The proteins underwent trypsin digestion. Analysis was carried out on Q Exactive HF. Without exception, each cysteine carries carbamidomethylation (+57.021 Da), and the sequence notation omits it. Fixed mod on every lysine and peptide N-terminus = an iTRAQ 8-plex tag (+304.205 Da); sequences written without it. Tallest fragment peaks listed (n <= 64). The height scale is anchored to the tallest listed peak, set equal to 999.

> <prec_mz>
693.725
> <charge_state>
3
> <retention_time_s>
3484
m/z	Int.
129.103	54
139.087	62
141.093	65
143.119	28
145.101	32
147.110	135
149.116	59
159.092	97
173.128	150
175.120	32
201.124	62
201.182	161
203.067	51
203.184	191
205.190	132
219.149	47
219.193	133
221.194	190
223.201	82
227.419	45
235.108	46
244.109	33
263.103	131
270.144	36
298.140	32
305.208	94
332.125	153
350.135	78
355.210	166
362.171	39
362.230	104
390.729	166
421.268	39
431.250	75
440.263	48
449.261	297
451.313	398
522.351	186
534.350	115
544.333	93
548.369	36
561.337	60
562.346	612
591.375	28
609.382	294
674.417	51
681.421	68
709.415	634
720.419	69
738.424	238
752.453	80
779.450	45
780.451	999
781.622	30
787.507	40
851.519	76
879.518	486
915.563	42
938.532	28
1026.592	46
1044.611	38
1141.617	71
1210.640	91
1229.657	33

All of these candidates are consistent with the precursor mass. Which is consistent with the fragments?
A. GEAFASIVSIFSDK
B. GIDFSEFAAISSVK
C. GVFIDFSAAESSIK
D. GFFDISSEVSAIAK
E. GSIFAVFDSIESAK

E, i.e. GSIFAVFDSIESAK. The counts of b and y ions that match are 2 for A, 2 for B, 4 for C, 3 for D and 14 for E.

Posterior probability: 0.99
Fragment ions: 780.451 is b5, 709.415 is b4, 562.346 is b3, 879.518 is b6, 451.313 is y1, 449.261 is b2, 609.382 is y3, 738.424 is y4, 522.351 is y2, 173.128 is internal-SI-CO, 534.350 is a3, 362.230 is b1, 305.208 is cleaved tag, 544.333 is b3-H2O, 1210.640 is b9-H2O, 752.453 is a5, 350.135 is internal-FDS, 851.519 is y5, 431.250 is b2-H2O, 1141.617 is b8, 720.419 is y4-H2O, 681.421 is a4, 201.124 is internal-SI, 203.067 is internal-DS, 1026.592 is b7, 362.171 is internal-VFD, 421.268 is a2, 591.375 is y3-H2O, 938.532 is y6